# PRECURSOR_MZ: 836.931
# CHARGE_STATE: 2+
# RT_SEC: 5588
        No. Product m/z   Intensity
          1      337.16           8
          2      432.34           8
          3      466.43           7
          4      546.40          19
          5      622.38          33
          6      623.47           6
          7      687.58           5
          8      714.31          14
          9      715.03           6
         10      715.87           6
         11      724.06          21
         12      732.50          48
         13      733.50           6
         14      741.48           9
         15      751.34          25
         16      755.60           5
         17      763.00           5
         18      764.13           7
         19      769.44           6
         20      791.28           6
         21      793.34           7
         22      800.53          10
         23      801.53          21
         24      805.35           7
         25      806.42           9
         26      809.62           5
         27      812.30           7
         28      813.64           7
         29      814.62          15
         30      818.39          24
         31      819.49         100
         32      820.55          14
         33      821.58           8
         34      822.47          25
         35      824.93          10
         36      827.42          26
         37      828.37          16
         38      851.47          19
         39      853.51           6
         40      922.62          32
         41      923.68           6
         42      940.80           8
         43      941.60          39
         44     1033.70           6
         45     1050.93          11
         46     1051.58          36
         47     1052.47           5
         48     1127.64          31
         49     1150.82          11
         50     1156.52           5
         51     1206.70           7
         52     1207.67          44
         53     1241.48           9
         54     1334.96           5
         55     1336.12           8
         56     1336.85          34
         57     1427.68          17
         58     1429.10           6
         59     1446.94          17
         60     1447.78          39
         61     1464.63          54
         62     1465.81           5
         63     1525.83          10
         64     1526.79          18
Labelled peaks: y6 = 851.47, y7 = 922.62, y8 = 1051.58, y9 = 1150.82, y10 = 1207.67, y11 = 1336.85, y12 = 1464.63, y13^2 = 801.53, b3 = 337.16, b4 = 466.43, b6 = 622.38, b7 = 751.34, b8 = 822.47, y8-18 = 1033.70, y12-17 = 1447.78, y12-18^2 = 724.06, b8-17 = 805.35, b6 isotope = 623.47, y7 isotope = 923.68, y8 isotope = 1052.47, y12 isotope = 1465.81
Possible identities:
#1 AHQEGVEALWNWVK[+6.0201], probability 0.99
Backbone bonds with an ion: 8 of 13
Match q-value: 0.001
From protein: Aminopeptidase 2, mitochondrial (APE2, P32454)
Taxon: Saccharomyces cerevisiae
Neutral mass: 1671.847 Da

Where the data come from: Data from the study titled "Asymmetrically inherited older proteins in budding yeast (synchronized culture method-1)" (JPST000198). The sample was prepared from Saccharomyces cerevisiae. Sample conditions: material: daughter cells; treatment: alpha-factor synchronization; time: one cell cycle after G1 release; fraction: fraction 9. Digest: trypsin. Data were collected on LTQ Orbitrap. Fragment m/z values are accurate only to about 0.5.